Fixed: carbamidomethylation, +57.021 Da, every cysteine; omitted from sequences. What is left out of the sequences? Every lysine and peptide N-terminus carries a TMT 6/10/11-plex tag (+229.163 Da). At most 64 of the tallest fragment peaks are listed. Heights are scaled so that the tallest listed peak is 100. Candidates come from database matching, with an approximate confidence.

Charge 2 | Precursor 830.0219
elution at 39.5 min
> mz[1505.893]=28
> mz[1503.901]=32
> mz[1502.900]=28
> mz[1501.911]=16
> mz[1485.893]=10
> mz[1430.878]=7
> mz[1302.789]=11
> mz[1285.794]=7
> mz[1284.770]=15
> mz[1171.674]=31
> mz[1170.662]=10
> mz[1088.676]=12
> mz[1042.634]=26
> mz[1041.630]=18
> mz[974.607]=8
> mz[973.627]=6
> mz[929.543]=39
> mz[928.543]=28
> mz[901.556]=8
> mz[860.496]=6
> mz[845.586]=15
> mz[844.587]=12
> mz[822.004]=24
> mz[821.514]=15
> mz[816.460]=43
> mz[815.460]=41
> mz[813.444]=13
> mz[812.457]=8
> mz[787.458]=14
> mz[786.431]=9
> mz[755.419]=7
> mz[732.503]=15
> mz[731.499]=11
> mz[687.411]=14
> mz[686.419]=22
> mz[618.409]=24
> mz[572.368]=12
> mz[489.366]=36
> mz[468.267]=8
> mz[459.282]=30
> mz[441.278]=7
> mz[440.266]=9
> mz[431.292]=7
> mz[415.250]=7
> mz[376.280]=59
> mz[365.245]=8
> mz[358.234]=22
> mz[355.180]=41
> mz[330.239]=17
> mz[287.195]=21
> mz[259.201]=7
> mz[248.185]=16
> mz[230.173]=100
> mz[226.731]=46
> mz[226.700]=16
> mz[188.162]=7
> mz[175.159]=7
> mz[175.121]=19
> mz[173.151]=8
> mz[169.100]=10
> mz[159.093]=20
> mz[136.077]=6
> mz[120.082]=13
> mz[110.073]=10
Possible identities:
1. GATLNELIELK: 0.99
Formula: C69[13C]8H133N15[15N]2O22
Calculated monoisotopic mass: 1658.0020 Da
Precursor error: +16.4 ppm
Intensity explained: 52%
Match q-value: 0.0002
Neutral mass: 1658.029 Da
Order not fixed by the main ion series: none
Fragment annotation: 230.173 -> intact tag; 376.280 -> y1; 816.460 -> b6 13C; 815.460 -> b6; 489.366 -> y2; 459.282 -> b3; 928.543 -> b7; 618.409 -> y3; 822.004 -> p-NH3^2+ 13C; 686.419 -> b5; 358.234 -> b2; 287.195 -> b1; 1041.630 -> b8; 330.239 -> a2; 821.514 -> p-NH3^2+; 1284.770 -> y9-NH3; 687.411 -> b5 13C; 787.458 -> a6; 572.368 -> b4; 844.587 -> y5; 731.499 -> y4; 1170.662 -> b9; 431.292 -> a3; 441.278 -> b3-H2O; 259.201 -> a1; 1285.794 -> y9-NH3 13C; 973.627 -> y6

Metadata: Species sampled: Arabidopsis thaliana. Proteins were proteolysed with trypsin. Run on Q Exactive, fragmented with HCD.